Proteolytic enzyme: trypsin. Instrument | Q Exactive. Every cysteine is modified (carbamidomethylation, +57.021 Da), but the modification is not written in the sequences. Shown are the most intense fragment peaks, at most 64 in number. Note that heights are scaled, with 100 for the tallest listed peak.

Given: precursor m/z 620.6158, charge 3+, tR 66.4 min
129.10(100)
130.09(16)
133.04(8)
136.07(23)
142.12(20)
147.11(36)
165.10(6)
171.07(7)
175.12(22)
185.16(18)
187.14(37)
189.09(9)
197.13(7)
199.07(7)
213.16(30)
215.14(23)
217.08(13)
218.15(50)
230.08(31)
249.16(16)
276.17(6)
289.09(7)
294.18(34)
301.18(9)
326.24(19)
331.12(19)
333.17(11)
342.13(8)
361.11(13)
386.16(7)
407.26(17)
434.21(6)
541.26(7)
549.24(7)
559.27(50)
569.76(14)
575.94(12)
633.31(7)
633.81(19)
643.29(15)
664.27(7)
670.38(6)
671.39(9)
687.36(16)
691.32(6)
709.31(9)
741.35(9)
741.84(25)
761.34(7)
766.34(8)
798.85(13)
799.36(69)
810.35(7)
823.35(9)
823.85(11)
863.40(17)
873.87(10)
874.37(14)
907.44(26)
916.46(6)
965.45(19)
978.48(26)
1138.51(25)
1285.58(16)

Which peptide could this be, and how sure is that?
ITDNMFCAGYKPEDAK (confident, 99%)

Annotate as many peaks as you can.
y1-18 129.10; y1-17 130.09; immonium C(cam) 133.04; immonium Y 136.07; y1 147.11; a2 187.14; b2-18 197.13; b2 215.14; y2 218.15; internal CAG 289.09; internal TDN 331.12; y3 333.17; internal PED 342.13; internal DNM 361.11; y5-18 541.26; y5 559.27; y10^2 569.76; y11^2 643.29; y6 687.36; y14^2 823.35; y14^2 isotope 823.85; y15^2 873.87; y15^2 isotope 874.37; y8 907.44; y9 978.48; y10 1138.51; y11 1285.58

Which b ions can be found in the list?
b2.